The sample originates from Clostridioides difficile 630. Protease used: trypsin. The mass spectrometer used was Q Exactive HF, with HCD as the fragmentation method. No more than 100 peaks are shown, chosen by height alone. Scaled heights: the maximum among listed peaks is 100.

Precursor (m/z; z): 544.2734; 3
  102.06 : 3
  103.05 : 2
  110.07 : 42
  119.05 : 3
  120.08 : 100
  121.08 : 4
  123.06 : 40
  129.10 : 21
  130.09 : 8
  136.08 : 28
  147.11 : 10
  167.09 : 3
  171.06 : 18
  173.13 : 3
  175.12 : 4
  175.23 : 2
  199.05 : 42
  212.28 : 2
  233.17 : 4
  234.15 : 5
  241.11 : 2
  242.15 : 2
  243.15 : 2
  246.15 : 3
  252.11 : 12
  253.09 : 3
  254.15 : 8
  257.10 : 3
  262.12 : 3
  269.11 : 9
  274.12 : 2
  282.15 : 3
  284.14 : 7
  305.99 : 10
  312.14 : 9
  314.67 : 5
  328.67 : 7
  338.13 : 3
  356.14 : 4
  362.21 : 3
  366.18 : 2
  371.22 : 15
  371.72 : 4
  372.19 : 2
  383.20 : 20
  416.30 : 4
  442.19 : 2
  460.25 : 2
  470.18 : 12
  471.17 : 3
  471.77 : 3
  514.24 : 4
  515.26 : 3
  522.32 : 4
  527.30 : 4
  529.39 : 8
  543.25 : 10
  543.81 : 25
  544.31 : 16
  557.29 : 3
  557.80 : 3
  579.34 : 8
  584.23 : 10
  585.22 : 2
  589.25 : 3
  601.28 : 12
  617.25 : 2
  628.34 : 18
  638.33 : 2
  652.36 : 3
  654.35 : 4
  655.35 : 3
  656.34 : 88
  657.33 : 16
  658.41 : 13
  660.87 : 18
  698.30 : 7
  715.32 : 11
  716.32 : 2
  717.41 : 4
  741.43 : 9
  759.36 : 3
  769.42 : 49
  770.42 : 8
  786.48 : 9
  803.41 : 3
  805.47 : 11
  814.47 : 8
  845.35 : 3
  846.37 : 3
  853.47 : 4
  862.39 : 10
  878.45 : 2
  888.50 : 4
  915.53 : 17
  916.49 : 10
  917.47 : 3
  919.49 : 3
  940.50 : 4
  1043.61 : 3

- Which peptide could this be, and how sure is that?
  IQREEIFNSMHNL
Confidence: near certain

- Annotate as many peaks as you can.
  246.15  y2
383.20  y3
514.24  y4
601.28  y5
715.32  y6
862.39  y7
759.36  y12++
242.15  b2
527.30  b4
656.34  b5
328.67  b5++
769.42  b6
916.49  b7
366.18  y3-NH3
698.30  y6-NH3
845.35  y7-NH3
638.33  b5-H2O
628.34  a5
888.50  a7
241.11  MH-CO internal
252.11  HN internal
262.12  FN internal
269.11  MH internal
338.13  SMH-H2O internal
356.14  SMH internal
470.18  NSMH internal
543.25  QREE internal
102.06  E immonium
110.07  H immonium
120.08  F immonium
121.08  F immonium 13C
716.32  y6 13C
770.42  b6 13C

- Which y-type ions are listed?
  y2, y3, y4, y5, y6, y7 and y12.

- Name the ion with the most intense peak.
  m/z 120.08: F immonium, the immonium ion of phenylalanine.